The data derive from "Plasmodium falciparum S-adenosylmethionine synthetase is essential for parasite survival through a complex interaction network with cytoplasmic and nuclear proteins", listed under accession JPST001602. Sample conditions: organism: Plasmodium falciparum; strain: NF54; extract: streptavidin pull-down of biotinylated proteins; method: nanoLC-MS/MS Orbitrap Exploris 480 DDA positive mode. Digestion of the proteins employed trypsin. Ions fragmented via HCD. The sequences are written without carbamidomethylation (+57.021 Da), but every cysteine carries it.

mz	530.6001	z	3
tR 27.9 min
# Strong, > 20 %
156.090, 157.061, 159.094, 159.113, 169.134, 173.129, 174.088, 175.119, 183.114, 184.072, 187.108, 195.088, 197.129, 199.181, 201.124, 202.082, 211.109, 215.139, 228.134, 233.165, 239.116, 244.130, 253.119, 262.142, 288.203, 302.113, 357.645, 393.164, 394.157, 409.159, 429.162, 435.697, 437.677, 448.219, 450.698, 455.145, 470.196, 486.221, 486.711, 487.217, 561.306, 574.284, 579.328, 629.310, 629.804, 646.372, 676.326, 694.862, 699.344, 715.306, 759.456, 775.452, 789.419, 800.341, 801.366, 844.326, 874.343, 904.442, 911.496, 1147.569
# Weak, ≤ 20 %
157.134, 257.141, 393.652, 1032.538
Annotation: y2 +DK 262.142; y3 +W 448.219; y4 +L 561.306; y5 +D 676.326; y6 +L 789.419; y7 +D 904.442; y8 +K 1032.538; y9 +D 1147.569; y9^2+ 574.284; y11^2+ +LQ 694.862; b2 +NS 202.082; b7 801.366; y2-H2O 244.130; y10-H2O^2+ 629.310; y10-NH3^2+ 629.804; b2-H2O 184.072; a2 174.088; int(QDKD) 487.217; imm(W) 159.094
Suggested sequence: NSLQDKDLDLWDK (99%)
Molecular formula: C69H108N18O25
Theoretical neutral mass: 1588.7733 Da
Precursor mass error: +3.2 ppm
Cleavages seen: 9 of 12
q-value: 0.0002
Stretches of unproven order: N1-S2, L3-Q4, D12-K13